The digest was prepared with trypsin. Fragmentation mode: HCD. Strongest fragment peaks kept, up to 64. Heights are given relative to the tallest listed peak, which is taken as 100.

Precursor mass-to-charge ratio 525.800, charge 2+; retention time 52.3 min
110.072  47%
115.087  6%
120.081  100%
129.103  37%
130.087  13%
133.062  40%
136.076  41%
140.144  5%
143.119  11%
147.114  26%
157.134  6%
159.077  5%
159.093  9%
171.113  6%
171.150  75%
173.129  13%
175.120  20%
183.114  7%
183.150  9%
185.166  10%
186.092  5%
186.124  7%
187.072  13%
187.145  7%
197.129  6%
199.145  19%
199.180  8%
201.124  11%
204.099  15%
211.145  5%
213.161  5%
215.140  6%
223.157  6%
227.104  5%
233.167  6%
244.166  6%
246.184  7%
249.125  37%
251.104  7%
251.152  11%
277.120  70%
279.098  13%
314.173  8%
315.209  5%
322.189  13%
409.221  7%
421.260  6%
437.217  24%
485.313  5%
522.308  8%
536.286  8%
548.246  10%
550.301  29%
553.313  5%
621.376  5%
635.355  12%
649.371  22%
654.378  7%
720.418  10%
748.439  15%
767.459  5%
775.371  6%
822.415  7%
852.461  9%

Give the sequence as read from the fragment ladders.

The 2+ precursor at m/z 525.800 corresponds to a neutral mass of 1049.585 Da.

From a start of water plus a proton (19.018), the y ions read from the C-terminal end:
y1 133.062: +114.044 = N
y2 204.099: +71.037 = A
y(n) 553.313: +349.214 = a stretch of undetermined residues
y(n) 852.461: +299.148 = maybe L/I + W; order not shown
Last y ion to whole peptide (MH+): 198.13 = a mass that would fit V + V

b-ion ladder, read starting at the N-terminus, from a single proton (1.007):
b2 199.145: +198.138 = a mass that would fit V + V
b3 314.173: +115.028 = D
b(n) 635.355: +321.182 = a stretch of undetermined residues
b(n) 748.439: +113.084 = L/I
Taking water and the last b ion from MH+ leaves 284.14 = maybe F + H, or Q + R; order not shown

Given the precursor mass, the b ion at 314.173 and the y ion at 553.313 break bonds that are 184.11 apart: maybe A + L/I; order not shown
Given the precursor mass, the b ion at 635.355 and the y ion at 553.313 break bonds that are 137.07 apart: H
Given the precursor mass, the b ion at 748.439 and the y ion at 204.099 break bonds that are 99.06 apart: V

The steps fix [198.138 Da]D[184.11 Da]HLVAN, where a mass stands for residues that they leave open. Any L could be I.

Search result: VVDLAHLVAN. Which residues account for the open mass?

198.138 Da is VV, whose residues add up to 198.137.
184.11 Da is LA, whose residues add up to 184.121.
Whole peptide: calculated 1049.587 Da, measured 1049.585.

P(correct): 0.99
Assignments: imm H at 110.072 | y1 at 133.062 | a2 at 171.150 | y2-NH3 at 187.072 | b2 at 199.145 | y2 at 204.099 | b3 at 314.173 | int. LAH at 322.189 | int. AHLV at 421.260 | int. DLAH at 437.217 | y5-NH3 at 536.286 | y5 at 553.313 | b6 at 635.355 | b7 at 748.439 | y8 at 852.461